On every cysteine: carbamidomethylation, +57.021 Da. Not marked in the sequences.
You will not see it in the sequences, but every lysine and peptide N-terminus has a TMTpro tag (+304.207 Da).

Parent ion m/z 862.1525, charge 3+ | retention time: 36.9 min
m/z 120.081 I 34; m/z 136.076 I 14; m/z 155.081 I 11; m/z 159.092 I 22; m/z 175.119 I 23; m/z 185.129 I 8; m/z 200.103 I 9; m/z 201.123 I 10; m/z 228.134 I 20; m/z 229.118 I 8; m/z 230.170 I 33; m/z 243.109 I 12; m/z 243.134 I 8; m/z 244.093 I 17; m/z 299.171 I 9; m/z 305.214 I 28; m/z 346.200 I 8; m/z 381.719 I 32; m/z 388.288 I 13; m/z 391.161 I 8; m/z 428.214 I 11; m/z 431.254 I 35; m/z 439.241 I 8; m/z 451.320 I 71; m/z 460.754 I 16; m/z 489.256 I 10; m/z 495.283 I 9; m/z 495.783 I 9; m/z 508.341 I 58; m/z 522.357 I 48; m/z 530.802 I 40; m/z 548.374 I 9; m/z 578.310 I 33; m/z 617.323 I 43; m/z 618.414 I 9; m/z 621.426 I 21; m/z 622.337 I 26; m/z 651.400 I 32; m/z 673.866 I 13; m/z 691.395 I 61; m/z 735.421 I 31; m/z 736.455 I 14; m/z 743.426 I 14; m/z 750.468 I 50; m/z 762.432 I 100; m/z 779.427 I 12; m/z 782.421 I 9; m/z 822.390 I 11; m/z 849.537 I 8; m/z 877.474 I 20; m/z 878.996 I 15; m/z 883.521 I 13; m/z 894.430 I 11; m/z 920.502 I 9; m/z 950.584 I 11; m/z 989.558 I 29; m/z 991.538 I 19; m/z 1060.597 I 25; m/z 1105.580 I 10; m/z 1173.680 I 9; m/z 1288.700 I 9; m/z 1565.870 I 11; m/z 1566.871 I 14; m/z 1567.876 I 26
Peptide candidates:
  SGELAVQALDQFATVVEAK - very strong, 99%
Mods: only the fixed ones | Explained intensity: 50% | Bonds covered: 13 of 18 | Organism: Mus musculus | Stretches of unproven order: S1-E3, V6-Q7, Q11-A13
Fragment matches:
m/z 120.081 I 34 immonium F; m/z 136.076 I 14 none; m/z 155.081 I 11 none; m/z 159.092 I 22 none; m/z 175.119 I 23 none; m/z 185.129 I 8 int(LA); m/z 200.103 I 9 int(QA); m/z 201.123 I 10 int(TV); m/z 228.134 I 20 int(VQ); m/z 229.118 I 8 int(LD); m/z 230.170 I 33 none; m/z 243.109 I 12 none; m/z 243.134 I 8 int(EL); m/z 244.093 I 17 int(DQ); m/z 299.171 I 9 int(AVQ); m/z 305.214 I 28 intact tag; m/z 346.200 I 8 none; m/z 381.719 I 32 none; m/z 388.288 I 13 none; m/z 391.161 I 8 int(DQF); m/z 428.214 I 11 int(QALD); m/z 431.254 I 35 b2-H2O; m/z 439.241 I 8 none; m/z 451.320 I 71 y1; m/z 460.754 I 16 none; m/z 489.256 I 10 none; m/z 495.283 I 9 none; m/z 495.783 I 9 none; m/z 508.341 I 58 none; m/z 522.357 I 48 y2; m/z 530.802 I 40 none; m/z 548.374 I 9 none; m/z 578.310 I 33 b3; m/z 617.323 I 43 none; m/z 618.414 I 9 none; m/z 621.426 I 21 none; m/z 622.337 I 26 none; m/z 651.400 I 32 y3; m/z 673.866 I 13 none; m/z 691.395 I 61 b4; m/z 735.421 I 31 none; m/z 736.455 I 14 none; m/z 743.426 I 14 none; m/z 750.468 I 50 y4; m/z 762.432 I 100 b5; m/z 779.427 I 12 none; m/z 782.421 I 9 none; m/z 822.390 I 11 none; m/z 849.537 I 8 y5; m/z 877.474 I 20 none; m/z 878.996 I 15 none; m/z 883.521 I 13 none; m/z 894.430 I 11 none; m/z 920.502 I 9 none; m/z 950.584 I 11 y6; m/z 989.558 I 29 b7; m/z 991.538 I 19 none; m/z 1060.597 I 25 b8; m/z 1105.580 I 10 none; m/z 1173.680 I 9 b9; m/z 1288.700 I 9 b10; m/z 1565.870 I 11 none; m/z 1566.871 I 14 none; m/z 1567.876 I 26 none

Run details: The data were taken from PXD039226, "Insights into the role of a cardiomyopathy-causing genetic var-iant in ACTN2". The sample under study is from Mus musculus. Conditions of this sample: strain: C57BL/6J; material: embryonic heart ventricle; time: embryonic day 15.5; multiplexed genotypes: wild type and homozygous Actn2 p.Met228Thr (6 each). The protease here was trypsin. Run on Q Exactive HF.